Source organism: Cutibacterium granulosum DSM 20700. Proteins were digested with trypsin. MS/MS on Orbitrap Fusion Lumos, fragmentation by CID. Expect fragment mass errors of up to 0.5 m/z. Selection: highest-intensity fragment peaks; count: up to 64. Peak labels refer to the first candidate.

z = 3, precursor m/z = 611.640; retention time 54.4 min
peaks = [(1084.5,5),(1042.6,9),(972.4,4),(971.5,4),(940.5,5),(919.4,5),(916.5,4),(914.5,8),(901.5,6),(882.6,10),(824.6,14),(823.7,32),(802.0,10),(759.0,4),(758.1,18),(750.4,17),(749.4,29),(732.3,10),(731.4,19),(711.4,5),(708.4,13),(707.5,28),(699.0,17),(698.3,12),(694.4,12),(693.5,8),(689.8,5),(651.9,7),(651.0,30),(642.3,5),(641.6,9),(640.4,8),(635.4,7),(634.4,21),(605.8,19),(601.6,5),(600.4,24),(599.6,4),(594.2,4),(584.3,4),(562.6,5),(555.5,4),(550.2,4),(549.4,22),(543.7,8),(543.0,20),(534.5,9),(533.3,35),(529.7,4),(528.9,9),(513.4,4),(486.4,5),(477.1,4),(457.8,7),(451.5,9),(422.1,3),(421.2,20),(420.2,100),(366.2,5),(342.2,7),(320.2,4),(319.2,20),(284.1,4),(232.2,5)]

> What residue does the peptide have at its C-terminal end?
Arginine, symbol R.

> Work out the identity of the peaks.
  232.2 y2
  319.2 y3
  420.2 y4
  533.3 y5
  634.4 y6
  749.4 y7
  914.5 b8
  457.8 b8^2
  971.5 b9
  486.4 b9^2
  1084.5 b10
  543.0 b10^2
  600.4 b11^2
  651.0 b12^2
  707.5 b13^2
  758.1 b14^2
  731.4 y7-18
  901.5 y9-18
  284.1 b3-18
  698.3 b13-18^2
  605.8 precursor-18^3
  421.2 y4 13C
  534.5 y5 13C
  635.4 y6 13C
  750.4 y7 13C

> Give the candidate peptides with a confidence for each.
1. STLMHC[+57.0215]LAGLDTITSGR (0.99)

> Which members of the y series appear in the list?
y2, y3, y4, y5, y6 and y7.

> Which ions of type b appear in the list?
b8, b9, b10, b11, b12, b13 and b14.